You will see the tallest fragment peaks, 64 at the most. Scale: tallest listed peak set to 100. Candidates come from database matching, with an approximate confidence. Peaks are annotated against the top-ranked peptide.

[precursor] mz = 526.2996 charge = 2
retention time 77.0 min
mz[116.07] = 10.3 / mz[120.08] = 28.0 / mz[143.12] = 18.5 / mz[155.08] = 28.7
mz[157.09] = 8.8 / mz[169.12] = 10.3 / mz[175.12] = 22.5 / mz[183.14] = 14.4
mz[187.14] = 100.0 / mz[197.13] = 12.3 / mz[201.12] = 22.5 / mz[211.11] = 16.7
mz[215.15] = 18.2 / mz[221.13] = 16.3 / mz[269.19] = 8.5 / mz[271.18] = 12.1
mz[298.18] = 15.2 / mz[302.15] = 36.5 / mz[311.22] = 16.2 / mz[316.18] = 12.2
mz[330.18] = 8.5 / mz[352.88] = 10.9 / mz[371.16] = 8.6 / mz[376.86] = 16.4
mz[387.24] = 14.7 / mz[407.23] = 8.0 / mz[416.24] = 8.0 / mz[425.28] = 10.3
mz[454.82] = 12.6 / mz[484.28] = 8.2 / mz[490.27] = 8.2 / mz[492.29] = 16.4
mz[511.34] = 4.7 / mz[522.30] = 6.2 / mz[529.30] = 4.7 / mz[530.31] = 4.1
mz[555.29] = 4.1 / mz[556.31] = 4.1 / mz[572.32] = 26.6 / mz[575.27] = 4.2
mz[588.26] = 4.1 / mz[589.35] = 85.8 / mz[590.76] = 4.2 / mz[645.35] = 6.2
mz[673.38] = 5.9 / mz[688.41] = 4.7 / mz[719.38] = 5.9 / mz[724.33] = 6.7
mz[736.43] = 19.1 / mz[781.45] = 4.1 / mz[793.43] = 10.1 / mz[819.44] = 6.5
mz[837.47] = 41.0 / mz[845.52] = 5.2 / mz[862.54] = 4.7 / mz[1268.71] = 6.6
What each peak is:
imm(F)	120.08
int. PG	155.08
y1	175.12
a2	187.14
b2-H2O	197.13
y2-NH3	271.18
b3-H2O	298.18
int. FPG	302.15
b3	316.18
y4	492.29
y5-NH3	572.32
y5	589.35
y6-NH3	719.38
y6	736.43
y7-H2O	819.44
y7	837.47
Putative IDs:
- TLTFPGFLR (very strong, 99%)
Formula: C51H78N12O12; Theoretical neutral mass: 1050.5862 Da; Explained intensity: 56%; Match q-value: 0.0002; Organism: Corynebacterium glutamicum; Observed mass: 1050.585 Da; Stretches of unproven order: T1-L2, G6-L8

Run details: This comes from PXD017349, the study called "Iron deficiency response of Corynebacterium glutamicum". The origin of the sample is Corynebacterium glutamicum ATCC 13032. Sample details: strain: ATCC 13032; genotype: wild type; material: cells; medium: glucose minimal medium; time: late exponential phase; treatment: regular iron; dose: 36 µM iron. Digestion enzyme: trypsin. Tandem mass spectra were obtained on TripleTOF 6600.